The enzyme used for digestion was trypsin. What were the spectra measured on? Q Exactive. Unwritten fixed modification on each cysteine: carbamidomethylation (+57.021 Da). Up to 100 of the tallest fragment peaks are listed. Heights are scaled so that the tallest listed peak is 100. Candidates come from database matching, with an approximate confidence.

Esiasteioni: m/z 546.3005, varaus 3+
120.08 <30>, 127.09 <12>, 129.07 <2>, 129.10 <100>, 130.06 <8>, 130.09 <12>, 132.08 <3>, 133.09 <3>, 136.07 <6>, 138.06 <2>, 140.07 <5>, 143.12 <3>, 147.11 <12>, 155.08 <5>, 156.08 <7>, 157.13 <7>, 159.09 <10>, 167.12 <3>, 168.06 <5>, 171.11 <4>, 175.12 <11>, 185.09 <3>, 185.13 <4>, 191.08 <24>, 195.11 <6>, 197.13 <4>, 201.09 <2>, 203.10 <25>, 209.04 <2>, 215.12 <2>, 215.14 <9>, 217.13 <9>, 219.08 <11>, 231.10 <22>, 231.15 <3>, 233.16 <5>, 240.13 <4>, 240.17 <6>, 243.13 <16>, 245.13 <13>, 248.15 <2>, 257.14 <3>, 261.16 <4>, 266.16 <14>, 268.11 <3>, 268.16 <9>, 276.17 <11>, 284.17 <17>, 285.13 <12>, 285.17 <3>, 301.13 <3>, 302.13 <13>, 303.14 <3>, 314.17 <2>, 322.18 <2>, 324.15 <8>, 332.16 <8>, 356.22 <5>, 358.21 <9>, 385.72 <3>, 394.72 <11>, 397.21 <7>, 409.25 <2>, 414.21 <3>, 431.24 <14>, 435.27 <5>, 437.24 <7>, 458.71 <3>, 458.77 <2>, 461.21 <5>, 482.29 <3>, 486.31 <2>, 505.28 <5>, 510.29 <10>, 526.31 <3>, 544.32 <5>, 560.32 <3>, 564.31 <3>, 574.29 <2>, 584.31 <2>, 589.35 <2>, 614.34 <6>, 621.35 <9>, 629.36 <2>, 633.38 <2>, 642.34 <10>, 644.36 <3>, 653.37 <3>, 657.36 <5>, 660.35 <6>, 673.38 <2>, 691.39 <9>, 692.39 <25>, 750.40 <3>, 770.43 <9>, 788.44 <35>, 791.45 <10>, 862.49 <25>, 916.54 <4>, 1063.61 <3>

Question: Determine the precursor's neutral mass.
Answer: Mass (neutral) 1635.880 Da, computed as (m/z − 1.00728) × 3.

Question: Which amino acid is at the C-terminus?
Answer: Lysine (K).

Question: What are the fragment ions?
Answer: 147.11 (y1 +K); 284.17 (y2 +H); 431.24 (y3 +F); 544.32 (y4 +I); 691.39 (y5 +F); 788.44 (y6 +P); 394.72 (y6^2); 916.54 (y7 +K); 458.77 (y7^2); 1063.61 (y8 +F); 653.37 (y10^2 +EL); 219.08 (b2 +M[+15.9949]A); 332.16 (b3 +L); 461.21 (b4 +E); 574.29 (b5 +L); 129.10 (y1-H2O); 130.09 (y1-NH3); 266.16 (y2-H2O); 414.21 (y3-NH3); 526.31 (y4-H2O); 644.36 (y10-H2O^2); 155.08 (b2-CH4SO); 268.16 (b3-CH4SO); 397.21 (b4-CH4SO); 510.29 (b5-CH4SO); 657.36 (b6-CH4SO); 191.08 (a2); 314.17 (ALE internal); 356.22 (LEL internal); 358.21 (PFI internal); 486.31 (LFKP internal); 505.28 (PFIF internal); 642.34 (PFIFH internal); 120.08 (imm. F)

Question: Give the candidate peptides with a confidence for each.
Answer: M[+15.9949]ALELFKPFIFHK, probability 99%

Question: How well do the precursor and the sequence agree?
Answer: By calculation the m/z is 546.3022, which means an error of -3.1 ppm.